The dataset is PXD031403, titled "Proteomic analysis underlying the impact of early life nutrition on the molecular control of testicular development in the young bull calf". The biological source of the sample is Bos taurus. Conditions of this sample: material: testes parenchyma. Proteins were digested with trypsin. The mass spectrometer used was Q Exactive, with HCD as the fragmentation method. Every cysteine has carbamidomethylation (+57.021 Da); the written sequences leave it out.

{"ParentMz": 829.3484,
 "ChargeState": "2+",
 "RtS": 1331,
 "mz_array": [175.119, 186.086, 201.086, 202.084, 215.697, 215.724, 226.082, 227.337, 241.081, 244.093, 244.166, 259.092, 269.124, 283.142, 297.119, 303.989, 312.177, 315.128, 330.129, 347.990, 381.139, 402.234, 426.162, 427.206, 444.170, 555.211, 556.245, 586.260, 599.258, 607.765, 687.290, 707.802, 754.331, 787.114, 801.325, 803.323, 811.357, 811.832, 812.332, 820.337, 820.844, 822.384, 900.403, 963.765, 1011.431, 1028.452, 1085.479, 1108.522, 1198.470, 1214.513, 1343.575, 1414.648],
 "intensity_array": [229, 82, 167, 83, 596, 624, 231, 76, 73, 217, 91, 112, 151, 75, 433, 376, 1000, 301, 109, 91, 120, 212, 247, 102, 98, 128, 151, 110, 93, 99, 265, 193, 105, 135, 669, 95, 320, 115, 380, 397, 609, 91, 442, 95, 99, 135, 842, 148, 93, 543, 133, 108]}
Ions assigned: 175.119: y1 +R | 312.177: y2 +H | 427.206: y3 +N[+0.9840] | 556.245: y4 +E | 687.290: y5 +M | 801.325: y6 +N | 900.403: y7 +V | 1028.452: y8 +Q | 1085.479: y9 +G | 1214.513: y10 +E | 607.765: y10 2+ | 1343.575: y11 +E | 707.802: y12 2+ +A | 244.093: b2 +EN | 315.128: b3 +A | 444.170: b4 +E | 1011.431: y8-NH3 | 599.258: y10-NH3 2+ | 226.082: b2-H2O | 297.119: b3-H2O | 426.162: b4-H2O | 555.211: b5-H2O | 820.337: precursor-H2O 2+ | 820.844: precursor-NH3 2+ | 186.086: NA internal | 201.086: AE internal | 241.081: EE-H2O internal | 259.092: EE internal | 330.129: AEE internal
Sequence: ENAEEGQVNMEN[+0.9840]HR
Chance of being right: 99%
Other candidates: none found
Chemical formula: C64H100N22O28S | Calculated mass: 1656.6798 Da | Mass error: +1.5 ppm | Taxon: Bos taurus | Measured neutral mass: 1656.682 Da | Order not shown by the fragments: E1-N2